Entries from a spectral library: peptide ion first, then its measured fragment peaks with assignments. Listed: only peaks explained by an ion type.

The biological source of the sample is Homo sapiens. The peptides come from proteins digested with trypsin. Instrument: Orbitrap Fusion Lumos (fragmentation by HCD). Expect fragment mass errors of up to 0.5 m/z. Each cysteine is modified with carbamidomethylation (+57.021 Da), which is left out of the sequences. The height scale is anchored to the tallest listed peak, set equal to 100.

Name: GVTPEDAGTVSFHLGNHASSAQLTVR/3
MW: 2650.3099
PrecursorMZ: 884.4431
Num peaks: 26
157.1 13 b2
258.2 16 b3
677.6 11 y13 2+
746.1 12 y14 2+
799.1 58 y23 3+
819.7 10 y15 2+
826.7 9 b25 3+ or y24-H2O 3+
832.9 18 y24 3+
861.5 25 y8
862.9 31 y16 2+
912.6 13 y17 2+
932.6 23 y9
933.6 9 y9 M+1
963.3 17 y18 2+
982.9 10 b20 2+ or y19-H2O 2+
991.9 53 y19 2+
1027.1 21 y20 2+
1069.7 11 y10
1084.9 61 y21 2+
1140.4 13 y22-H2O 2+
1149.2 20 y22 2+
1198.0 100 y23 2+
1240.8 34 y12
1241.8 15 y12 M+1
1353.8 14 y13
1490.9 10 y14
Confidence: near certain

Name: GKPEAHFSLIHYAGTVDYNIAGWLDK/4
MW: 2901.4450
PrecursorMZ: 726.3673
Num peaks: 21
159.3 11 imm(W)
186.3 13 b2
244.4 11 y2-H2O
262.3 21 y2
375.4 19 y3
561.5 11 y4
618.6 56 y5
619.6 17 y5 M+1
689.6 100 y6
690.6 40 y6 M+1
713.0 8 y19 3+
796.5 11 b15-H2O 2+
802.7 24 y7
803.6 10 y7 M+1
805.8 18 b15 2+
916.6 18 y8
917.6 9 y8 M+1
994.1 17 b18 2+
1042.4 11 b19-H2O 2+
1051.4 72 b19 2+
1080.7 13 b10
Confidence: near certain

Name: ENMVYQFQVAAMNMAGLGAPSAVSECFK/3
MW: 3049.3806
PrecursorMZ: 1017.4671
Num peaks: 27
244.2 15 b2
357.2 16 b3-H2O
375.2 26 b3
454.2 16 y3
474.3 14 b4
512.9 18 y9 2+
583.3 8 y4
670.4 23 y5
671.4 10 y5 M+1
765.5 7 b6
769.4 10 y6
840.4 8 y7
927.5 11 y8
1024.6 100 y9
1025.6 46 y9 M+1
1095.6 16 y10
1096.6 12 y10 M+1
1134.8 8 y22-H2O 2+
1139.7 7 b9
1152.7 65 y11
1153.6 35 y11 M+1
1210.7 8 b10
1281.7 10 b11
1322.7 25 y13
1323.8 17 y13 M+1
1393.8 9 y14
1394.7 10 b12-H2O
Confidence: near certain

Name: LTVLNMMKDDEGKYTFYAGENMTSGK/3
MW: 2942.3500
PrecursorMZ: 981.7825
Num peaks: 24
187.3 32 a2
215.2 47 b2
291.2 33 y3
296.3 100 b3-H2O
314.3 28 b3
392.3 35 y4
637.4 31 y6
823.5 72 y8
824.4 25 y8 M+1
894.5 80 y9
895.5 30 y9 M+1
910.7 28 y24 3+
976.2 23 p-H2O 3+
1057.6 83 y10
1058.6 35 y10 M+1
1136.8 25 y20 2+
1204.7 57 y11
1205.6 34 y11 M+1
1259.4 50 y22 2+
1305.7 67 y12
1306.7 42 y12 M+1
1315.9 37 y23 2+
1468.8 43 y13
1469.8 33 y13 M+1
Confidence: very likely